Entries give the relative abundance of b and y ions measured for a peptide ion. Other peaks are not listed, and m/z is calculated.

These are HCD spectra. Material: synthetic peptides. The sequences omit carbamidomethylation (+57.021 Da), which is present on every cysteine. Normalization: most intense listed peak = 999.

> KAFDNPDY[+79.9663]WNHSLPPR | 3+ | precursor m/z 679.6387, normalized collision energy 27
175.119	130 y1+
200.139	140 b2+
272.172	70 y2+
347.208	130 b3+
353.703	320 y6++
369.224	899 y3+
410.725	60 y7++
462.235	500 b4+
482.309	220 y4+
503.764	60 y8++
569.341	609 y5+
576.278	140 b5+
625.279	330 y9++
682.793	90 y10++
706.399	200 y6+
731.319	849 y11++
734.788	410 b11++
778.304	320 b12++
788.357	999 b7+
820.442	90 y7+
834.846	150 b13++
845.854	320 y13++
919.388	679 y14++
954.907	609 y15++
1031.387	140 b8+
1331.509	180 b10+

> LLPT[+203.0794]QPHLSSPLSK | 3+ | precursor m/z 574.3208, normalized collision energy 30
147.113	100 y1+
227.175	480 b2+
234.145	260 y2+
347.229	20 y3+
434.748	50 y8++
444.282	300 y4+
483.274	120 y9++
531.314	80 y5+
547.304	140 y10++
618.346	180 y6+
731.430	100 y7+
747.894	50 y12++
868.489	80 y8+
965.541	999 y9+
1093.600	60 y10+

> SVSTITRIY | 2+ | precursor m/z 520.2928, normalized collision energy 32
187.108	240 b2+
274.140	30 b3+
451.266	60 y3+
552.314	360 y4+
665.398	180 y5+
766.446	160 y6+
853.478	999 y7+